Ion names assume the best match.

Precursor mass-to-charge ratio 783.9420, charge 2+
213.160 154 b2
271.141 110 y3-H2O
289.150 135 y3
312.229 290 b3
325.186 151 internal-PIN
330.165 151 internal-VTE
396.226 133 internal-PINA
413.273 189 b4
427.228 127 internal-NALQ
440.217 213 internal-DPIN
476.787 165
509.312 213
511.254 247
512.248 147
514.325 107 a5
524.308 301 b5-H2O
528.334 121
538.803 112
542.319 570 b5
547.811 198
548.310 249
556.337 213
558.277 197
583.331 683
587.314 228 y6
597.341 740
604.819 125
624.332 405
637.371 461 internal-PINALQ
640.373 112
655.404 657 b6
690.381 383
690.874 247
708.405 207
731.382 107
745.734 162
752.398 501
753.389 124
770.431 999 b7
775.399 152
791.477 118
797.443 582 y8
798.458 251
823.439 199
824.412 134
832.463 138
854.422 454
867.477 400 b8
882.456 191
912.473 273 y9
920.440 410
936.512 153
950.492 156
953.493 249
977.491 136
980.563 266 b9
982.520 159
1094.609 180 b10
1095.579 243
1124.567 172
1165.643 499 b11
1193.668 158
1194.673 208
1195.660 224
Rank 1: VIVTEIDPINALQAA (prob. 99%)
Elemental formula: C70H119N17O23
Calculated mass: 1565.8665 Da
Precursor mass error: +1.9 ppm
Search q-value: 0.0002
Peptide ends: one end was not made by the enzyme
Stretches of unproven order: V1-I2, Q13-A15

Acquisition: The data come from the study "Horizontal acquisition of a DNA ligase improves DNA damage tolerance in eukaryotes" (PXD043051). The origin of the sample is Adineta vaga. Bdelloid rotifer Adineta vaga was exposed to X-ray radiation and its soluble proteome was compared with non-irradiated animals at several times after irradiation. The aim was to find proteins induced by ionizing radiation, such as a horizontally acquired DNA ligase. The proteins had been digested by trypsin. Acquisition instrument: timsTOF Pro.